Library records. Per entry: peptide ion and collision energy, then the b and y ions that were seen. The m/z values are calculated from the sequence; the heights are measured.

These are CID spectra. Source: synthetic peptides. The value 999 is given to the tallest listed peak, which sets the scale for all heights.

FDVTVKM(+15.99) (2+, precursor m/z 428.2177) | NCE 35
166.053	90	y1
263.103	629	b2
294.148	120	y2
297.170	30	y5++
362.171	190	b3
393.217	210	y3
463.219	60	b4
494.264	719	y4
562.287	80	b5
593.333	999	y5
690.382	40	b6
708.360	130	y6

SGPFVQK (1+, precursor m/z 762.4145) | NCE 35
242.114	40	b3
275.171	280	y2
374.240	270	y3
389.182	360	b4
488.250	999	b5
521.308	70	y4
616.309	410	b6
618.361	899	y5
675.382	70	y6

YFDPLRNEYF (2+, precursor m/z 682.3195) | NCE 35
311.139	110	b2
329.150	100	y2
426.166	210	b3
469.740	40	y7++
518.248	90	b8++
527.254	50	y8++
572.235	30	y4
599.780	999	b9++
636.303	40	b5
728.336	60	y5
792.404	170	b6
841.420	10	y6
906.447	30	b7
938.473	400	y7
1035.489	210	b8
1053.500	270	y8
1198.553	120	b9
1200.568	10	y9

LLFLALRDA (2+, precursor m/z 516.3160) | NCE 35
205.082	76	y2
227.175	215	b2
273.156	25	y5++
329.698	51	y6++
361.183	202	y3
374.244	253	b3
403.232	696	y7++
414.279	152	b7++
459.774	202	y8++
471.792	999	b8++
474.267	531	y4
487.328	430	b4
545.304	392	y5
558.365	303	b5
658.388	266	y6
671.449	164	b6
805.457	708	y7
827.550	291	b7
918.541	51	y8
942.577	25	b8

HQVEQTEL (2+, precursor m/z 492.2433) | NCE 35
261.145	82	y2
362.192	245	y3
365.193	82	b3
426.696	999	b7++
619.293	61	y5
622.294	285	b5
723.342	306	b6
852.385	897	b7

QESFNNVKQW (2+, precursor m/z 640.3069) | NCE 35
205.097	100	y1
258.108	80	b2
333.156	260	y2
461.251	999	y3
468.240	40	y7++
474.233	60	b8++
511.756	60	y8++
538.262	240	b9++
560.319	220	y4
606.252	60	b5
674.362	180	y5
720.295	40	b6
788.405	200	y6
819.363	180	b7
935.473	60	y7
947.458	240	b8
1022.505	240	y8
1075.517	60	b9

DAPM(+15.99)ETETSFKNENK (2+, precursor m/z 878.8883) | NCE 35
261.156	21	y2
504.241	74	y4
560.202	11	b5
632.336	53	y5
737.330	32	y12++
748.814	11	b13++
779.405	53	y6
785.856	999	y13++
790.292	21	b7
821.375	579	y14++
866.437	63	y7
967.484	126	y8
1096.527	63	y9
1125.440	11	b10
1197.575	116	y10
1253.535	11	b11
1326.617	42	y11
1496.621	42	b13
1610.664	11	b14

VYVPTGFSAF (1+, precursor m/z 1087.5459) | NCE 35
617.329	20	b6
726.346	999	y7
764.398	150	b7
825.414	240	y8
851.430	70	b8
922.467	270	b9